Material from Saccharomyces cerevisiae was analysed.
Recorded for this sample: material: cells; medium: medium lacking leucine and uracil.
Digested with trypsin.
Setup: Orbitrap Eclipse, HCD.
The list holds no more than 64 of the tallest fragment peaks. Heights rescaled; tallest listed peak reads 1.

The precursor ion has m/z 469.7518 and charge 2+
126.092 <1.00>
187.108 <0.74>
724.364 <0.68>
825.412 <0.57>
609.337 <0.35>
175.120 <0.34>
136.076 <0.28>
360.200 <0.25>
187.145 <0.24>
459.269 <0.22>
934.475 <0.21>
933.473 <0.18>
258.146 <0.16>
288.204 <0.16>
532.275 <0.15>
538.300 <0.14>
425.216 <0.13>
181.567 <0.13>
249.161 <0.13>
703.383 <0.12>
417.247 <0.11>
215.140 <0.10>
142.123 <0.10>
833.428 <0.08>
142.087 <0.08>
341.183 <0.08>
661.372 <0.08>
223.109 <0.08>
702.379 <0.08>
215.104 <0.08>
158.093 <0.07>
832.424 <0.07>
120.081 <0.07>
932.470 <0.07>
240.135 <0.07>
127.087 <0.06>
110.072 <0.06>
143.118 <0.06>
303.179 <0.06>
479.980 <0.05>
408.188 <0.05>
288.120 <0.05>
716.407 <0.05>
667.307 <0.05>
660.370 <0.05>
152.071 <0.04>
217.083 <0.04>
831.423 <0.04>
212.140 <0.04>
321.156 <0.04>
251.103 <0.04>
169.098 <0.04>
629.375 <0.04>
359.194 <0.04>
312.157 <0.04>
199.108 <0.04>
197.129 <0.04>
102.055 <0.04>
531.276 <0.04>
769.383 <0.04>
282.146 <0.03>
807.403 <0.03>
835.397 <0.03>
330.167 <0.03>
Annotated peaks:
imm. Y: 136.076
y1-NH3: 158.093
y1: 175.120
a2: 187.145
b2-H2O: 197.129
b2: 215.140
int TDA: 288.120
b3-H2O: 312.157
y2-NH3: 321.156
b3: 330.167
y3-NH3: 408.188
y3: 425.216
y4: 538.300
y5: 609.337
y6: 724.364
y7-H2O: 807.403
y7: 825.412
Proposed peptides:
1. ITDALSYR (prob. 99%)
Modifications: none; Mass error: +2.3 ppm; Explained intensity: 37%; Bonds covered: 6 of 7; Source protein: Phosphatidic acid phosphohydrolase 1 (PAH1, P32567); Protein positions: 532-539; Protein's organism: Saccharomyces cerevisiae; Neutral mass: 937.489 Da; Residues the ladder does not order: S6-Y7